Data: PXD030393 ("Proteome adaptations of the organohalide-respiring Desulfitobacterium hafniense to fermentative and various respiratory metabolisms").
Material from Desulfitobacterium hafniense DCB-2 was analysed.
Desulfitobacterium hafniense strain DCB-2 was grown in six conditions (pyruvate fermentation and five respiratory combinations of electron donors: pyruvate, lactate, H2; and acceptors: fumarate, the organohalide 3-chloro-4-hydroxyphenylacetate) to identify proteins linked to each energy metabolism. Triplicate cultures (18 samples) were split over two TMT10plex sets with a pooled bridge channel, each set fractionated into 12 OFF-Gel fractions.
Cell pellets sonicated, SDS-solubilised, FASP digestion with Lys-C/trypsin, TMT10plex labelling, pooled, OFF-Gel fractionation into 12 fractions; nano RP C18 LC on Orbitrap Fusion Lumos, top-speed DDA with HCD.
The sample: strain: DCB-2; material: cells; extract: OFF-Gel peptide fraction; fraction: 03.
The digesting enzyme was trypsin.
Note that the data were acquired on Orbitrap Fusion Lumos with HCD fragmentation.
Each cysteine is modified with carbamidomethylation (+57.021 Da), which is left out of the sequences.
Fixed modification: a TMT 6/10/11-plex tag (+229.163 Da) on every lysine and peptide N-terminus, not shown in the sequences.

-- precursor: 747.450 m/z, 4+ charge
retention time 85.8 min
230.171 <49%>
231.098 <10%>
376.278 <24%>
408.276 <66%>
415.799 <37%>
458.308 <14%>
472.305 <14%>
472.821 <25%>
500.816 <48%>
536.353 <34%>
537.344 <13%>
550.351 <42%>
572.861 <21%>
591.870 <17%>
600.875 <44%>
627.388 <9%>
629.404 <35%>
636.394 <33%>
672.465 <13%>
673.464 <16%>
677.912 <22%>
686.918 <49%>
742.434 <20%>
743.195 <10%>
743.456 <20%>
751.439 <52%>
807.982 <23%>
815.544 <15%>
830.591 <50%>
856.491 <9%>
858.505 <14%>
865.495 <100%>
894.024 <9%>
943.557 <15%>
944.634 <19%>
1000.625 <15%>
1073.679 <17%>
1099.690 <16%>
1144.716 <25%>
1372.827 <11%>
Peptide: LKDGAGVTATELDIAENPKK (confidence 0.99)
Formula: C121[13C]16H232N28[15N]4O40 | Intensity explained: 91% | Cleavages seen: 15 of 19 | Source protein: Lipoprotein (Dhaf_1485, B8FP12) | Residues: 167-186 | Species: Desulfitobacterium hafniense | Measured neutral mass: 2985.771 Da | Order not shown by the fragments: L1-D3, G4-A5, P18-K19
Marked peaks:
ion	m/z
tag ion	230.171
int TE	231.098
y1	376.278
b3^2+	408.276
y3^2+	415.799
b5^2+	472.305
y4^2+	472.821
b6^2+	500.816
y5^2+	537.344
b7^2+	550.351
y6^2+	572.861
b8-H2O^2+	591.870
b8^2+	600.875
b9-H2O^2+	627.388
y7^2+	629.404
b9^2+	636.394
b10-H2O^2+	677.912
b10^2+	686.918
b11-H2O^2+	742.434
precursor-NH3^4+	743.195
y9^2+	743.456
b11^2+	751.439
b12^2+	807.982
b3	815.544
y3	830.591
b13-H2O^2+	856.491
y11^2+	858.505
b13^2+	865.495
y12^2+	894.024
y4	944.634
b6	1000.625
y5	1073.679
b7	1099.690
y6	1144.716
b10	1372.827